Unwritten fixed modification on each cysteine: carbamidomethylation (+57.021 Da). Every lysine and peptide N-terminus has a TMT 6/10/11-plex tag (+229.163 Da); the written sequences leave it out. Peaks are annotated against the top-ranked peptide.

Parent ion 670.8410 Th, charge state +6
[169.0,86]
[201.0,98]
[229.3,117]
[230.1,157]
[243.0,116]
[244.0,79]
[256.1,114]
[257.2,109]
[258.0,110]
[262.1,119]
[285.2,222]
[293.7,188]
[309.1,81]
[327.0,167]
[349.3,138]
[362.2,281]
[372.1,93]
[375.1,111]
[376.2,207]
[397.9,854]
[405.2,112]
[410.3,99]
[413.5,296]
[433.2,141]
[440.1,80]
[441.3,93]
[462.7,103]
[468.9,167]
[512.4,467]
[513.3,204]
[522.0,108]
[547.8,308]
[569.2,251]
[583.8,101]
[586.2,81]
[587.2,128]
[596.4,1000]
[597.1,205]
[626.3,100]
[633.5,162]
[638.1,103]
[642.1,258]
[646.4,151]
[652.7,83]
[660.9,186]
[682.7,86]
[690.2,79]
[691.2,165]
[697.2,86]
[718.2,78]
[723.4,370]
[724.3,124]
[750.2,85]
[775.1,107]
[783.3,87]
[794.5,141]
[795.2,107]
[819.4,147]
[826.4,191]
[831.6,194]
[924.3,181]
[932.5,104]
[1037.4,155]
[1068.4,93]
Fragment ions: 376.2 -> y1, 513.3 -> y2, 626.3 -> y3, 723.4 -> y4, 362.2 -> y4++, 794.5 -> y5, 397.9 -> y5++, 433.2 -> y6++, 468.9 -> y7++, 512.4 -> y8++, 547.8 -> y9++, 596.4 -> y10++, 660.9 -> y11++, 775.1 -> y13++, 831.6 -> y14++, 690.2 -> y17+++, 924.3 -> b6, 1037.4 -> b7, 441.3 -> b3-H3PO4, 569.2 -> b4-H3PO4, 697.2 -> b5-H3PO4, 826.4 -> b6-H3PO4, 1068.4 -> b8-H3PO4, 724.3 -> y4 M+1
Candidate peptides:
1. AAS(ph)QQEIEQSIETLNM(ox)LM(ox)LDLEPASAAAPLHK, 99%
Calculated monoisotopic mass: 4019.0038 Da
Precursor error: -0.4 ppm
Explained intensity: 54%
Cleavages seen: 16 of 31
From protein: Tensin-1 (TNS1, Q9HBL0)
Protein positions: 824-855
Protein's organism: Homo sapiens
Neutral mass: 4019.002 Da

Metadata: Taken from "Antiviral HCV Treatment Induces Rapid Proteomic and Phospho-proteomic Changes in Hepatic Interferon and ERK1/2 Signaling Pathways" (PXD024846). The sample originates from Homo sapiens. The study asks how the liver proteome and phosphoproteome change when chronic hepatitis C is treated with direct-acting antivirals. Paired liver biopsies from 8 patients, taken before and immediately after treatment, were TMT-labelled and analysed for global proteins and phosphopeptides. Source instrument: Orbitrap Fusion. Fragment m/z values are accurate only to about 0.5.